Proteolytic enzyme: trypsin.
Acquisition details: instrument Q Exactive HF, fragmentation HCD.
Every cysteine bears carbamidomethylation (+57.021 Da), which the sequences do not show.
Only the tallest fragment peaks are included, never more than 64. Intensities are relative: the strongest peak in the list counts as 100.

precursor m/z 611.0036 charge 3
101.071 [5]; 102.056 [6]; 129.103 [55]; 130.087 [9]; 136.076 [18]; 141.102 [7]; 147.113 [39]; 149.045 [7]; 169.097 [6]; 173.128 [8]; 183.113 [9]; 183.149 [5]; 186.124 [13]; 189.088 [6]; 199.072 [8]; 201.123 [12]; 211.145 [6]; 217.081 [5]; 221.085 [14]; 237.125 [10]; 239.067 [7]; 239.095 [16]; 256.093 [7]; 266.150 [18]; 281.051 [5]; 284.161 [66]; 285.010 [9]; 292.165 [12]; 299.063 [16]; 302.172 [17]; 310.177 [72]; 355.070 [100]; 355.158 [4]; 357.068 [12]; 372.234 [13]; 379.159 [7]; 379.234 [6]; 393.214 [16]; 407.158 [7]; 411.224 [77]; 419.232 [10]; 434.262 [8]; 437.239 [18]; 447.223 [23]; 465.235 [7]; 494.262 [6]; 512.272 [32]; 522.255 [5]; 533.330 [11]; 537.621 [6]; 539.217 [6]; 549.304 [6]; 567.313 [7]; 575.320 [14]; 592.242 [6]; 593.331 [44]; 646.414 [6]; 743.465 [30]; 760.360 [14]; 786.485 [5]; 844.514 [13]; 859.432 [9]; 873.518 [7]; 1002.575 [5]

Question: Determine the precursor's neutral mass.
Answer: In daltons, 1829.989, from (m/z − 1.00728) × 3.

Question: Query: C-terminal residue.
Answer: Lysine, written K.

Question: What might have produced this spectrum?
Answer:
1. GKPAGYDAVQTPIVSVTK | 0.99

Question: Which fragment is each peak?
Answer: 147.11 is y1 | 434.26 is y4 | 533.33 is y5 | 646.41 is y6 | 743.47 is y7 | 372.23 is y7²⁺ | 844.51 is y8 | 186.12 is b2 | 760.36 is b8 | 859.43 is b9 | 129.10 is y1-H2O | 130.09 is y1-NH3 | 169.10 is b2-NH3 | 266.15 is b3-NH3 | 101.07 is imm Q | 136.08 is imm Y

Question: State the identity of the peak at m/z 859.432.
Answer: m/z 859.432 is labelled b9, which refers to the first 9 residues (GKPAGYDAV), charge 1+.